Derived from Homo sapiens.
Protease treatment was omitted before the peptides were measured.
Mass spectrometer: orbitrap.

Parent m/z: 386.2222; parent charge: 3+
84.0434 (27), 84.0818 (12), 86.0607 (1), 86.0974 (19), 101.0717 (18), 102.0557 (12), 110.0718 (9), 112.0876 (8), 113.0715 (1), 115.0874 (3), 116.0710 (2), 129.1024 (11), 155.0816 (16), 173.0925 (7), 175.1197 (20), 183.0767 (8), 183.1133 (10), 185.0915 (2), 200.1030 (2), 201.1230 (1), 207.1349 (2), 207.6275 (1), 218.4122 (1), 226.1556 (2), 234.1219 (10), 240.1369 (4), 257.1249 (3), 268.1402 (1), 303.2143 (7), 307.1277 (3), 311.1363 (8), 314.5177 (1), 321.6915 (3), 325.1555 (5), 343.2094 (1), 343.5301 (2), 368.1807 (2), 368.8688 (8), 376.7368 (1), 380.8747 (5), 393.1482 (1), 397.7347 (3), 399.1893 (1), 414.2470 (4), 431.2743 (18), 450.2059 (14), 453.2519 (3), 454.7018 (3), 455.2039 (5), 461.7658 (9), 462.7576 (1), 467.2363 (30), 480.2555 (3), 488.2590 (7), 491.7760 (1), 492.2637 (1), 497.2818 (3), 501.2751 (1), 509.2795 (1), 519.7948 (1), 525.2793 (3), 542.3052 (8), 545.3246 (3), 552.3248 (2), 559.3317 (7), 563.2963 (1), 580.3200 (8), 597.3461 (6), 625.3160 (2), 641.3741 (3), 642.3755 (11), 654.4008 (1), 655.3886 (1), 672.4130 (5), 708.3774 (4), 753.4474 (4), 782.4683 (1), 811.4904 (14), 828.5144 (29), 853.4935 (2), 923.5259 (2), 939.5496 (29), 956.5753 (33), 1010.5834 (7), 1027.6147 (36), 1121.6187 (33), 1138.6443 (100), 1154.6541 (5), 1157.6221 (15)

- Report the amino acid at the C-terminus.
  R, arginine.

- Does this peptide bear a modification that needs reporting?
  No.

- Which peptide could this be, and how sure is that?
  EAQRLQQKR
Probability: 0.99

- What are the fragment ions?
  84.0434 -> E-H2O immonium, 84.0818 -> K-NH3 immonium, 86.0974 -> L/I immonium, 101.0717 -> Q immonium, 102.0557 -> a1, 112.0876 -> R-NH3 immonium, 173.0925 -> a2, 175.1197 -> y1, 183.0767 -> b2-H2O, 200.1030 -> int. AQ, 207.6275 -> y3-NH3++, 234.1219 -> b4-H2O++, 257.1249 -> int. QQ, 303.2143 -> y2, 311.1363 -> b3-H2O, 343.2094 -> y8+++, 414.2470 -> y3-NH3, 431.2743 -> y3, 467.2363 -> b4-H2O, 491.7760 -> b8++, 542.3052 -> y4-NH3, 559.3317 -> y4, 580.3200 -> b5-H2O, 655.3886 -> y5-NH3, 672.4130 -> y5, 708.3774 -> b6-H2O, 811.4904 -> y6-NH3, 828.5144 -> y6, 939.5496 -> y7-NH3, 956.5753 -> y7, 1010.5834 -> y8-NH3, 1027.6147 -> y8